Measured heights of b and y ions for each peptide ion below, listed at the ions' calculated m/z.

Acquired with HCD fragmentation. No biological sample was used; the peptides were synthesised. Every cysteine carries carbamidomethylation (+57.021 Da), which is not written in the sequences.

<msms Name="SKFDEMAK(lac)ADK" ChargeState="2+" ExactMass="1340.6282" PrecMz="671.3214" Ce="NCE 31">
<peak_list>
  <Peak m_z="147.113" ab="587" ion="y1"/>
  <Peak m_z="216.134" ab="883" ion="b2"/>
  <Peak m_z="262.140" ab="283" ion="y2"/>
  <Peak m_z="333.177" ab="208" ion="y3"/>
  <Peak m_z="363.203" ab="259" ion="b3"/>
  <Peak m_z="478.230" ab="60" ion="b4"/>
  <Peak m_z="533.293" ab="70" ion="y4"/>
  <Peak m_z="604.330" ab="391" ion="y5"/>
  <Peak m_z="607.272" ab="110" ion="b5"/>
  <Peak m_z="627.805" ab="108" ion="y10++"/>
  <Peak m_z="735.371" ab="289" ion="y6"/>
  <Peak m_z="738.313" ab="20" ion="b6"/>
  <Peak m_z="864.413" ab="282" ion="y7"/>
  <Peak m_z="979.440" ab="467" ion="y8"/>
  <Peak m_z="1080.503" ab="16" ion="b9"/>
  <Peak m_z="1126.509" ab="999" ion="y9"/>
  <Peak m_z="1195.530" ab="16" ion="b10"/>
</peak_list>
</msms>

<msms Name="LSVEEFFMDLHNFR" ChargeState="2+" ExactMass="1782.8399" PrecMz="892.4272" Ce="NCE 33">
<peak_list>
  <Peak m_z="175.119" ab="359" ion="y1"/>
  <Peak m_z="201.123" ab="482" ion="b2"/>
  <Peak m_z="300.192" ab="51" ion="b3"/>
  <Peak m_z="322.187" ab="128" ion="y2"/>
  <Peak m_z="429.234" ab="84" ion="b4"/>
  <Peak m_z="436.230" ab="269" ion="y3"/>
  <Peak m_z="466.724" ab="31" ion="y7++"/>
  <Peak m_z="540.258" ab="91" ion="y8++"/>
  <Peak m_z="558.277" ab="55" ion="b5"/>
  <Peak m_z="573.289" ab="375" ion="y4"/>
  <Peak m_z="613.792" ab="80" ion="y9++"/>
  <Peak m_z="678.314" ab="36" ion="y10++"/>
  <Peak m_z="686.373" ab="805" ion="y5"/>
  <Peak m_z="705.345" ab="30" ion="b6"/>
  <Peak m_z="742.835" ab="45" ion="y11++"/>
  <Peak m_z="792.369" ab="35" ion="y12++"/>
  <Peak m_z="801.400" ab="562" ion="y6"/>
  <Peak m_z="835.885" ab="34" ion="y13++"/>
  <Peak m_z="932.441" ab="757" ion="y7"/>
  <Peak m_z="1079.509" ab="999" ion="y8"/>
  <Peak m_z="1098.481" ab="17" ion="b9"/>
  <Peak m_z="1226.578" ab="864" ion="y9"/>
  <Peak m_z="1355.620" ab="539" ion="y10"/>
  <Peak m_z="1484.663" ab="449" ion="y11"/>
  <Peak m_z="1583.731" ab="62" ion="y12"/>
  <Peak m_z="1670.763" ab="38" ion="y13"/>
</peak_list>
</msms>

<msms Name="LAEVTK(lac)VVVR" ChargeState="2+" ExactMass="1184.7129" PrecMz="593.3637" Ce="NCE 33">
<peak_list>
  <Peak m_z="175.119" ab="473" ion="y1"/>
  <Peak m_z="185.128" ab="491" ion="b2"/>
  <Peak m_z="274.187" ab="154" ion="y2"/>
  <Peak m_z="314.171" ab="308" ion="b3"/>
  <Peak m_z="336.724" ab="16" ion="y5++"/>
  <Peak m_z="373.256" ab="150" ion="y3"/>
  <Peak m_z="387.248" ab="79" ion="y6++"/>
  <Peak m_z="413.239" ab="40" ion="b4"/>
  <Peak m_z="436.782" ab="26" ion="y7++"/>
  <Peak m_z="472.324" ab="252" ion="y4"/>
  <Peak m_z="672.440" ab="270" ion="y5"/>
  <Peak m_z="773.488" ab="999" ion="y6"/>
  <Peak m_z="872.556" ab="481" ion="y7"/>
  <Peak m_z="1001.599" ab="579" ion="y8"/>
  <Peak m_z="1072.636" ab="223" ion="y9"/>
</peak_list>
</msms>

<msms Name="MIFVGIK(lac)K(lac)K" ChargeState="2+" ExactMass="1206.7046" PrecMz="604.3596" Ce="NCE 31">
<peak_list>
  <Peak m_z="147.113" ab="999" ion="y1"/>
  <Peak m_z="245.132" ab="781" ion="b2"/>
  <Peak m_z="330.718" ab="22" ion="y4++"/>
  <Peak m_z="347.229" ab="202" ion="y2"/>
  <Peak m_z="359.229" ab="64" ion="y5++"/>
  <Peak m_z="392.200" ab="303" ion="b3"/>
  <Peak m_z="408.763" ab="63" ion="y6++"/>
  <Peak m_z="431.249" ab="21" ion="b7++"/>
  <Peak m_z="547.345" ab="241" ion="y3"/>
  <Peak m_z="660.429" ab="92" ion="y4"/>
  <Peak m_z="661.374" ab="14" ion="b6"/>
  <Peak m_z="717.451" ab="733" ion="y5"/>
  <Peak m_z="816.519" ab="288" ion="y6"/>
  <Peak m_z="861.490" ab="5" ion="b7"/>
  <Peak m_z="963.587" ab="533" ion="y7"/>
  <Peak m_z="1076.671" ab="61" ion="y8"/>
</peak_list>
</msms>

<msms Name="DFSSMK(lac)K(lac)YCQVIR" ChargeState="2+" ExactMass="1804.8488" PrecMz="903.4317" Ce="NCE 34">
<peak_list>
  <Peak m_z="175.119" ab="999" ion="y1"/>
  <Peak m_z="263.103" ab="707" ion="b2"/>
  <Peak m_z="288.203" ab="431" ion="y2"/>
  <Peak m_z="350.135" ab="135" ion="b3"/>
  <Peak m_z="387.271" ab="304" ion="y3"/>
  <Peak m_z="515.330" ab="275" ion="y4"/>
</peak_list>
</msms>

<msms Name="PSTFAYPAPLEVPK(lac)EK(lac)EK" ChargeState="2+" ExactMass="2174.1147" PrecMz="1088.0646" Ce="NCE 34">
<peak_list>
  <Peak m_z="147.113" ab="40" ion="y1"/>
  <Peak m_z="185.092" ab="53" ion="b2"/>
  <Peak m_z="276.155" ab="16" ion="y2"/>
  <Peak m_z="286.140" ab="112" ion="b3"/>
  <Peak m_z="433.208" ab="93" ion="b4"/>
  <Peak m_z="476.271" ab="18" ion="y3"/>
  <Peak m_z="504.245" ab="251" ion="b5"/>
  <Peak m_z="605.314" ab="76" ion="y4"/>
  <Peak m_z="667.309" ab="87" ion="b6"/>
  <Peak m_z="670.869" ab="37" ion="y10++"/>
  <Peak m_z="764.361" ab="27" ion="b7"/>
  <Peak m_z="805.430" ab="39" ion="y5"/>
  <Peak m_z="835.398" ab="48" ion="b8"/>
  <Peak m_z="902.483" ab="999" ion="y6"/>
  <Peak m_z="1001.551" ab="122" ion="y7"/>
  <Peak m_z="1130.594" ab="86" ion="y8"/>
  <Peak m_z="1340.731" ab="283" ion="y10"/>
  <Peak m_z="1411.768" ab="70" ion="y11"/>
  <Peak m_z="1508.821" ab="456" ion="y12"/>
  <Peak m_z="1671.884" ab="47" ion="y13"/>
</peak_list>
</msms>

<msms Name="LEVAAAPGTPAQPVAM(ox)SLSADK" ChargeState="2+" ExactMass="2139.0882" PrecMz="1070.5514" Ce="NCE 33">
<peak_list>
  <Peak m_z="147.113" ab="78" ion="y1"/>
  <Peak m_z="243.134" ab="681" ion="b2"/>
  <Peak m_z="262.140" ab="100" ion="y2"/>
  <Peak m_z="333.177" ab="73" ion="y3"/>
  <Peak m_z="342.202" ab="335" ion="b3"/>
  <Peak m_z="413.239" ab="275" ion="b4"/>
  <Peak m_z="420.209" ab="202" ion="y4"/>
  <Peak m_z="484.277" ab="366" ion="b5"/>
  <Peak m_z="533.293" ab="64" ion="y5"/>
  <Peak m_z="555.314" ab="204" ion="b6"/>
  <Peak m_z="620.325" ab="191" ion="y6"/>
  <Peak m_z="665.837" ab="193" ion="y13++"/>
  <Peak m_z="709.388" ab="37" ion="b8"/>
  <Peak m_z="716.361" ab="38" ion="y14++"/>
  <Peak m_z="767.360" ab="102" ion="y7"/>
  <Peak m_z="793.398" ab="153" ion="y16++"/>
  <Peak m_z="810.436" ab="66" ion="b9"/>
  <Peak m_z="828.917" ab="88" ion="y17++"/>
  <Peak m_z="838.398" ab="177" ion="y8"/>
  <Peak m_z="937.466" ab="37" ion="y9"/>
  <Peak m_z="1034.519" ab="955" ion="y10"/>
  <Peak m_z="1162.577" ab="108" ion="y11"/>
  <Peak m_z="1233.614" ab="92" ion="y12"/>
  <Peak m_z="1330.667" ab="579" ion="y13"/>
  <Peak m_z="1431.715" ab="60" ion="y14"/>
  <Peak m_z="1488.736" ab="110" ion="y15"/>
  <Peak m_z="1585.789" ab="999" ion="y16"/>
  <Peak m_z="1656.826" ab="59" ion="y17"/>
</peak_list>
</msms>

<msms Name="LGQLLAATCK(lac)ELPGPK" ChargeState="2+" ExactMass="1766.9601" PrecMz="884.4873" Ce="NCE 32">
<peak_list>
  <Peak m_z="147.113" ab="999" ion="y1"/>
  <Peak m_z="171.113" ab="165" ion="b2"/>
  <Peak m_z="244.166" ab="342" ion="y2"/>
  <Peak m_z="299.171" ab="781" ion="b3"/>
  <Peak m_z="301.187" ab="145" ion="y3"/>
  <Peak m_z="398.240" ab="611" ion="y4"/>
  <Peak m_z="412.255" ab="305" ion="b4"/>
  <Peak m_z="500.760" ab="84" ion="y8++"/>
  <Peak m_z="511.324" ab="293" ion="y5"/>
  <Peak m_z="525.340" ab="80" ion="b5"/>
  <Peak m_z="596.377" ab="54" ion="b6"/>
  <Peak m_z="678.863" ab="97" ion="y12++"/>
  <Peak m_z="685.871" ab="89" ion="b12++"/>
  <Peak m_z="799.435" ab="26" ion="y14++"/>
  <Peak m_z="840.483" ab="60" ion="y7"/>
  <Peak m_z="1000.513" ab="99" ion="y8"/>
  <Peak m_z="1172.598" ab="72" ion="y10"/>
  <Peak m_z="1257.651" ab="7" ion="b11"/>
</peak_list>
</msms>

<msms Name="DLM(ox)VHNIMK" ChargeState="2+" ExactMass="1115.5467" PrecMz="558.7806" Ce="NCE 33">
<peak_list>
  <Peak m_z="147.113" ab="999" ion="y1"/>
  <Peak m_z="229.118" ab="478" ion="b2"/>
  <Peak m_z="278.153" ab="486" ion="y2"/>
  <Peak m_z="321.673" ab="102" ion="y5++"/>
  <Peak m_z="376.154" ab="482" ion="b3"/>
  <Peak m_z="391.237" ab="110" ion="y3"/>
  <Peak m_z="444.725" ab="395" ion="y7++"/>
  <Peak m_z="501.267" ab="63" ion="y8++"/>
  <Peak m_z="505.280" ab="478" ion="y4"/>
  <Peak m_z="612.281" ab="89" ion="b5"/>
  <Peak m_z="642.339" ab="893" ion="y5"/>
  <Peak m_z="726.324" ab="528" ion="b6"/>
  <Peak m_z="741.408" ab="585" ion="y6"/>
  <Peak m_z="839.408" ab="507" ion="b7"/>
  <Peak m_z="888.443" ab="343" ion="y7"/>
  <Peak m_z="970.448" ab="167" ion="b8"/>
</peak_list>
</msms>

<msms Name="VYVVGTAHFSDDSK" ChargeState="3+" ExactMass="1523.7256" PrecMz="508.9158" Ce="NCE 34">
<peak_list>
  <Peak m_z="147.113" ab="245" ion="y1"/>
  <Peak m_z="234.145" ab="745" ion="y2"/>
  <Peak m_z="263.139" ab="682" ion="b2"/>
  <Peak m_z="349.172" ab="143" ion="y3"/>
  <Peak m_z="414.224" ab="212" ion="b8++"/>
  <Peak m_z="551.231" ab="159" ion="y5"/>
  <Peak m_z="582.270" ab="96" ion="y11++"/>
  <Peak m_z="646.301" ab="367" ion="b12++"/>
  <Peak m_z="698.299" ab="242" ion="y6"/>
  <Peak m_z="827.441" ab="999" ion="b8"/>
  <Peak m_z="835.358" ab="196" ion="y7"/>
  <Peak m_z="1064.464" ab="235" ion="y10"/>
</peak_list>
</msms>

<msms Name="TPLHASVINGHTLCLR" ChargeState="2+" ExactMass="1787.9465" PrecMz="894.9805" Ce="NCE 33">
<peak_list>
  <Peak m_z="175.119" ab="442" ion="y1"/>
  <Peak m_z="199.108" ab="137" ion="b2"/>
  <Peak m_z="449.251" ab="297" ion="b4"/>
  <Peak m_z="520.288" ab="254" ion="b5"/>
  <Peak m_z="561.318" ab="86" ion="y4"/>
  <Peak m_z="607.320" ab="120" ion="b6"/>
  <Peak m_z="662.365" ab="141" ion="y5"/>
  <Peak m_z="670.859" ab="124" ion="y12++"/>
  <Peak m_z="671.367" ab="82" ion="b13++"/>
  <Peak m_z="706.388" ab="90" ion="b7"/>
  <Peak m_z="739.388" ab="604" ion="y13++"/>
  <Peak m_z="795.930" ab="66" ion="y14++"/>
  <Peak m_z="799.424" ab="110" ion="y6"/>
  <Peak m_z="844.457" ab="90" ion="y15++"/>
  <Peak m_z="856.446" ab="189" ion="y7"/>
  <Peak m_z="970.489" ab="404" ion="y8"/>
  <Peak m_z="1083.573" ab="525" ion="y9"/>
  <Peak m_z="1182.641" ab="300" ion="y10"/>
  <Peak m_z="1269.673" ab="999" ion="y11"/>
  <Peak m_z="1340.710" ab="962" ion="y12"/>
  <Peak m_z="1341.727" ab="514" ion="b13"/>
  <Peak m_z="1477.769" ab="233" ion="y13"/>
  <Peak m_z="1590.853" ab="138" ion="y14"/>
</peak_list>
</msms>

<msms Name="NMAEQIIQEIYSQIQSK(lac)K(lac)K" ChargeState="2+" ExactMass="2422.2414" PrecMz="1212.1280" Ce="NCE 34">
<peak_list>
  <Peak m_z="147.113" ab="114" ion="y1"/>
  <Peak m_z="246.091" ab="990" ion="b2"/>
  <Peak m_z="317.128" ab="995" ion="b3"/>
  <Peak m_z="347.229" ab="846" ion="y2"/>
  <Peak m_z="446.170" ab="562" ion="b4"/>
  <Peak m_z="547.345" ab="429" ion="y3"/>
  <Peak m_z="574.229" ab="480" ion="b5"/>
  <Peak m_z="634.377" ab="999" ion="y4"/>
  <Peak m_z="687.313" ab="555" ion="b6"/>
  <Peak m_z="762.436" ab="673" ion="y5"/>
  <Peak m_z="800.397" ab="206" ion="b7"/>
  <Peak m_z="875.520" ab="408" ion="y6"/>
  <Peak m_z="1003.578" ab="152" ion="y7"/>
  <Peak m_z="1057.498" ab="114" ion="b9"/>
  <Peak m_z="1090.610" ab="561" ion="y8"/>
  <Peak m_z="1253.674" ab="671" ion="y9"/>
  <Peak m_z="1366.758" ab="253" ion="y10"/>
  <Peak m_z="1495.800" ab="287" ion="y11"/>
  <Peak m_z="1623.859" ab="218" ion="y12"/>
  <Peak m_z="1736.943" ab="325" ion="y13"/>
</peak_list>
</msms>

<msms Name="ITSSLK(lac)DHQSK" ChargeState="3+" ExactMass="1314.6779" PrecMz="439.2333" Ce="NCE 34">
<peak_list>
  <Peak m_z="147.113" ab="312" ion="y1"/>
  <Peak m_z="215.139" ab="215" ion="b2"/>
  <Peak m_z="234.145" ab="311" ion="y2"/>
  <Peak m_z="362.203" ab="248" ion="y3"/>
  <Peak m_z="407.706" ab="211" ion="y6++"/>
  <Peak m_z="409.219" ab="158" ion="b7++"/>
  <Peak m_z="464.248" ab="297" ion="y7++"/>
  <Peak m_z="499.262" ab="590" ion="y4"/>
  <Peak m_z="502.287" ab="123" ion="b5"/>
  <Peak m_z="507.764" ab="252" ion="y8++"/>
  <Peak m_z="551.280" ab="297" ion="y9++"/>
  <Peak m_z="614.289" ab="713" ion="y5"/>
  <Peak m_z="814.405" ab="999" ion="y6"/>
  <Peak m_z="927.489" ab="512" ion="y7"/>
  <Peak m_z="1014.521" ab="369" ion="y8"/>
</peak_list>
</msms>